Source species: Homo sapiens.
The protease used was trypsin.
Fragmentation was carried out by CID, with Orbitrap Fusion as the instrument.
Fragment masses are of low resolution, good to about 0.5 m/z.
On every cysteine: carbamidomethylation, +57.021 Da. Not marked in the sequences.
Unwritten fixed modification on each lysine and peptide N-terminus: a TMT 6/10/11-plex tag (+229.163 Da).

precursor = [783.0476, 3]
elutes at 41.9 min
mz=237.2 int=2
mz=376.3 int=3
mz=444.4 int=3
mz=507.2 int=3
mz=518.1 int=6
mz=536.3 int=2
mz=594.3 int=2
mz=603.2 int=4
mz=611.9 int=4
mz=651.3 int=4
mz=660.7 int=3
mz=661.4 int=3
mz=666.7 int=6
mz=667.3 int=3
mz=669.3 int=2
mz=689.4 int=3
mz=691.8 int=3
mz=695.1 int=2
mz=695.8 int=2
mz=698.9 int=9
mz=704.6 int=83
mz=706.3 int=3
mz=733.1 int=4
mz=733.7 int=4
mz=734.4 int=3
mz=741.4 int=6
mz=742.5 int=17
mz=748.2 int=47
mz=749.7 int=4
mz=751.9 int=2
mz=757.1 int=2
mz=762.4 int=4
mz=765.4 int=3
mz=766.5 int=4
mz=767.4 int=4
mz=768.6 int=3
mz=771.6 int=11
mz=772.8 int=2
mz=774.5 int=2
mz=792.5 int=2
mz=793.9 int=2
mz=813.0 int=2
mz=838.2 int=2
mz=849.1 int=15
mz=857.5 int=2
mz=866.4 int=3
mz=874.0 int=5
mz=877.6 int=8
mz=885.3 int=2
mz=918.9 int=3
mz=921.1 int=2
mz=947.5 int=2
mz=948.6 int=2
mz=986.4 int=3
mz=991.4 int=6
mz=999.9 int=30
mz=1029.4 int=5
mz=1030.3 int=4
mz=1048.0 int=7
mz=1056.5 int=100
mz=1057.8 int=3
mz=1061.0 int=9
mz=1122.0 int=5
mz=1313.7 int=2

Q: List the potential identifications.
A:
  RGSDELFSTCVTNGPFIMS (0.99)

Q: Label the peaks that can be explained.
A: 237.2: y2; 444.4: b6++; 594.3: y5; 611.9: b9++; 651.3: y6; 691.8: b10++; 741.4: b11++; 748.2: y7-NH3 or b18+++; 765.4: y7; 774.5: b5; 849.1: b13++; 866.4: y8; 877.6: b14++; 999.9: b16++; 1056.5: b17++

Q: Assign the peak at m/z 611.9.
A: The ion b9++ accounts for m/z 611.9: the first 9 residues (RGSDELFST), charge 2+.

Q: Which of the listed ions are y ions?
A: y2, y5, y6, y7 and y8.